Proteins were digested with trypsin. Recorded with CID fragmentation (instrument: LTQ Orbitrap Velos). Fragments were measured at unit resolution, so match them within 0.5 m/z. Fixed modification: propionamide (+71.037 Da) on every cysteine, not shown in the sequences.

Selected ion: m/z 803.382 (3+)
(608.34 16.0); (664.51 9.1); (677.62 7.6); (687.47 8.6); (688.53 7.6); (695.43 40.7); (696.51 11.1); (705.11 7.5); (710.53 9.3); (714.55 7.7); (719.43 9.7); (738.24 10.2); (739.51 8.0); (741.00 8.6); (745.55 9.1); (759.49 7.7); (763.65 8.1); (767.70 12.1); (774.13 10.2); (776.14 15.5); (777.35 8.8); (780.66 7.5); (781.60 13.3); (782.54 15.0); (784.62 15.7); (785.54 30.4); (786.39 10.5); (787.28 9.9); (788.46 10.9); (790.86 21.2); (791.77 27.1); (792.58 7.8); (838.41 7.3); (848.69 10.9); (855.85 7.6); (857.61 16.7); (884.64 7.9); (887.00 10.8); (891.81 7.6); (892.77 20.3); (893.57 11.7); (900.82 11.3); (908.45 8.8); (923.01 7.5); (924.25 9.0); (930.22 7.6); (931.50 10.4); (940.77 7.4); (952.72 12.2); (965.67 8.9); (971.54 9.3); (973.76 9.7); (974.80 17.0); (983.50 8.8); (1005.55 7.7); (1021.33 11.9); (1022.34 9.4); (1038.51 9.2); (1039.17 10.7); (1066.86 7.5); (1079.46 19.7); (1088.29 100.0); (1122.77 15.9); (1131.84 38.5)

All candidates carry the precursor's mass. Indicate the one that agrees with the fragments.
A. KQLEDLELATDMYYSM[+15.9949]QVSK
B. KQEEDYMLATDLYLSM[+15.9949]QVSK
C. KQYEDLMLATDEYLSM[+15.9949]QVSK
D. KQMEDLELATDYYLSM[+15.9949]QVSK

It's C: KQYEDLMLATDEYLSM[+15.9949]QVSK.

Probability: 0.99
Annotated peaks: 1088.29 -> b18++ | 695.43 -> y6 | 1131.84 -> b19++ | 974.80 -> b16++ | 857.61 -> b14++ | 608.34 -> y5 or y10++ | 696.51 -> y6 isotope | 719.43 -> b12++ | 971.54 -> y8 | 1038.51 -> b17++ | 908.45 -> b7 | 759.49 -> b6-H2O